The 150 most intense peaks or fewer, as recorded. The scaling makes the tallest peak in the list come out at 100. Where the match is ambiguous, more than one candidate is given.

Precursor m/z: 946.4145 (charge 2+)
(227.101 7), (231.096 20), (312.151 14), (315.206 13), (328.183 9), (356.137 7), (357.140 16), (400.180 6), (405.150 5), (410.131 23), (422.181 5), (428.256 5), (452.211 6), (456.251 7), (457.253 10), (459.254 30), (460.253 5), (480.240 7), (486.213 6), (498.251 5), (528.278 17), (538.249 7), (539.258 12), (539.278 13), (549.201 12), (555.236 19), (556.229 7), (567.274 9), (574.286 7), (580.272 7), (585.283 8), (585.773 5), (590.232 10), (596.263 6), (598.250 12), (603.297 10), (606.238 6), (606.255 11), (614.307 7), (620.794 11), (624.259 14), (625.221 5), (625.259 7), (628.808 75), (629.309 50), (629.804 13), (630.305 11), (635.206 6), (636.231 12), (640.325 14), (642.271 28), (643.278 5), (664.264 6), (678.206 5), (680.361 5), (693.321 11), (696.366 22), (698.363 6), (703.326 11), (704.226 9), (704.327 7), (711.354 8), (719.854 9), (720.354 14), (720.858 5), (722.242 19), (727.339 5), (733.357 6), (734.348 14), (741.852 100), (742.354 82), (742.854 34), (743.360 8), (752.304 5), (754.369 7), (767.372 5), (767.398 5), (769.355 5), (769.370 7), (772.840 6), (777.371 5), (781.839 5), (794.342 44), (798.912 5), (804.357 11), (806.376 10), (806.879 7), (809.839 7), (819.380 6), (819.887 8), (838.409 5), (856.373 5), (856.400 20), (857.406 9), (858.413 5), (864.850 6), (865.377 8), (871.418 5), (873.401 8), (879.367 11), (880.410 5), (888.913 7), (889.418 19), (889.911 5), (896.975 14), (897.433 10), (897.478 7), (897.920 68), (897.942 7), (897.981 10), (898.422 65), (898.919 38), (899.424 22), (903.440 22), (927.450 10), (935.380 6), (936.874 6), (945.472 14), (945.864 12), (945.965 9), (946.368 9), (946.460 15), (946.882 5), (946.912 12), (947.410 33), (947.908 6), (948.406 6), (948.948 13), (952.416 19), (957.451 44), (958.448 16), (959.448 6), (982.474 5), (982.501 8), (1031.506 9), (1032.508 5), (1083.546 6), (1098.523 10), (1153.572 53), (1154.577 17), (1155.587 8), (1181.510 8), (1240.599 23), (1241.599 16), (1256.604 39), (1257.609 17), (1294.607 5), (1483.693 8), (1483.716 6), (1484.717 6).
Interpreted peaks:
y3 +PAK: 315.206
y5 +GS: 459.254
y6 +D: 574.286
y7 +E: 703.326
y9 +SL: 903.440
y10 +Q: 1031.506
y11^2+ +Q: 580.272
y12 +P: 1256.604
y12^2+: 628.808
y13^2+ +E: 693.321
y14^2+ +P: 741.852
y15^2+ +E: 806.376
b3 +S[+79.9663]LE: 410.131
b5 +PE: 636.231
y14-NH3^2+: 733.357
b3-H3PO4: 312.151
b5-H3PO4: 538.249
p-H3PO4^2+: 897.433
internal DGSP: 357.140
internal PEPQ: 452.211
y5 isotope: 460.253
y12^2+ isotope: 629.309
y7 isotope: 704.327
y14^2+ isotope: 742.354
y14^2+ 2nd isotope: 742.854
y14^2+ 3rd isotope: 743.360
y15^2+ isotope: 806.879
p-H3PO4^2+ isotope: 897.942
y10 isotope: 1032.508
y12 isotope: 1257.609
Interpretation: S[+79.9663]LEPEPQQSLEDGSPAK (99%)
Modified residues: phosphorylation on S1
Elemental formula: C76H123N20O34P
Precursor error: -5.5 ppm
Matched intensity: 32%
Bonds covered: 11 of 16
Protein match: Protein HID1 (HID1, Q8IV36)
Location: 640-656
Precursor neutral mass: 1890.814 Da
Order taken from the database: S1-L2, S9-L10, G13-S14, P15-K17

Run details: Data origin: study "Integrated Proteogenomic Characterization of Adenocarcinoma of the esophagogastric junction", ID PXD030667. organism=Homo sapiens. Proteins were proteolysed with trypsin. The measurements were made on autoflex.